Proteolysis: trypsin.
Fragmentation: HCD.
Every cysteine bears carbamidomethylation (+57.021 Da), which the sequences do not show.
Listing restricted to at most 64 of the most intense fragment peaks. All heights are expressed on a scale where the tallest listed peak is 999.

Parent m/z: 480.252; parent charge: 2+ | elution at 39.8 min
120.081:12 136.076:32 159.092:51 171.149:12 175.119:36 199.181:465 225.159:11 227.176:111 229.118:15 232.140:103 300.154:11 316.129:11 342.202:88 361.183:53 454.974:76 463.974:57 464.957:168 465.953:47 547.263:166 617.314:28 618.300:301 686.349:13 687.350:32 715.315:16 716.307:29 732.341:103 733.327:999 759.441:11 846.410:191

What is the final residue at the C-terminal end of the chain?
That is arginine (R).

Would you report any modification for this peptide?
Yes, the peptide carries deamidation on Q6.

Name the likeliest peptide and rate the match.
LLDAWQ[+0.9840]GR
Reliability: secure
Next best: none close

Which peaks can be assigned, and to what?
159.092 [imm W]; 175.119 [y1]; 199.181 [a2]; 227.176 [b2]; 229.118 [int(LD)]; 232.140 [y2]; 300.154 [int(LDA)]; 316.129 [int(WQ[+0.9840])]; 342.202 [b3]; 361.183 [y3]; 547.263 [y4]; 618.300 [y5]; 715.315 [y6-H2O]; 716.307 [y6-NH3]; 733.327 [y6]; 846.410 [y7]

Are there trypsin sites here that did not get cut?
Count: 0.